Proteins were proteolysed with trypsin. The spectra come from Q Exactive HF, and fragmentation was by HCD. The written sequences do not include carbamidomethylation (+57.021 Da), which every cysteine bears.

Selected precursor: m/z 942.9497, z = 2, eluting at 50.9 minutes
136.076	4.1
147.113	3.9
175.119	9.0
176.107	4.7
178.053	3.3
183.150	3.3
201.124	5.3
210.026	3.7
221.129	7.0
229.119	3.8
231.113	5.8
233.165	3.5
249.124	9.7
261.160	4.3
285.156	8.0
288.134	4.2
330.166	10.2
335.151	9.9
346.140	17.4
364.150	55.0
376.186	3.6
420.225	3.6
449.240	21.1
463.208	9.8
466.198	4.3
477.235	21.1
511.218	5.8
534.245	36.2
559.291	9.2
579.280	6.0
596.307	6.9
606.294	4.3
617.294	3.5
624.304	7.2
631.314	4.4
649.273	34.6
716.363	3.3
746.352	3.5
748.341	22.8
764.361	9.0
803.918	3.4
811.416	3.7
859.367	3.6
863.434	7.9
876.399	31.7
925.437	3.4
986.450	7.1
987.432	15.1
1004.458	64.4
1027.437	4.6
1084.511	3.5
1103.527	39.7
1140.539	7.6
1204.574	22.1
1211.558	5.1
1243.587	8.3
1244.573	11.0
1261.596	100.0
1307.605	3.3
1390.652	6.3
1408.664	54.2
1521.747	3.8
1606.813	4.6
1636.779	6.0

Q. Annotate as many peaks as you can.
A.
y1: 175.119
y2: 335.151
y3: 463.208
y4: 534.245
y5: 649.273
y6: 748.341
y7: 876.399
y8: 1004.458
y9: 1103.527
y10: 1204.574
y11: 1261.596
y12: 1408.664
y13: 1521.747
y14: 1636.779
b2: 249.124
b3: 364.150
b4: 477.235
b5: 624.304
y7-NH3: 859.367
y8-H2O: 986.450
y8-NH3: 987.432
y11-H2O: 1243.587
y11-NH3: 1244.573
y12-H2O: 1390.652
b2-H2O: 231.113
b3-H2O: 346.140
b5-H2O: 606.294
b7-H2O: 764.361
b8-H2O: 863.434
a2: 221.129
a4: 449.240
a5: 596.307
internal-TV: 201.124
internal-DL: 229.119
internal-LF-CO: 233.165
internal-LF: 261.160
internal-TDL: 330.166
internal-DLF: 376.186

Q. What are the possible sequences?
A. FTDLFGTVQQVDAQCR
P(correct): 99%